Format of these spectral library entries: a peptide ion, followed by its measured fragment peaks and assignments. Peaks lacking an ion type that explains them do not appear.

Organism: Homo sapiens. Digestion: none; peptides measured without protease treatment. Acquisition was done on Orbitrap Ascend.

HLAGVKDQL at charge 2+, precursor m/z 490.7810
(110.071 503) [immonium H] (223.155 511) [a2] (228.135 131) [int AGV] (251.150 637) [b2] (304.178 89) [b3-18] (471.257 76) [int VKDQ] (478.277 125) [b5] (503.280 85) [y4] (659.374 103) [y6] (712.393 109) [y7-18]
(730.408 572) [y7] (843.492 190) [y8] (849.460 126) [b8] (980.552 999) [precursor]
Reliability: almost certain

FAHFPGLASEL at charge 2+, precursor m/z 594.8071
(110.072 175) [immonium H] (120.081 830) [immonium F] (132.102 216) [y1] (243.134 688) [y2-18] (356.173 332) [b3] (503.241 576) [b4] (770.399 515) [b7] (841.437 999) [b8] (910.467 516) [b9-18] (928.470 328) [b9]
(1057.510 338) [b10]
Reliability: almost certain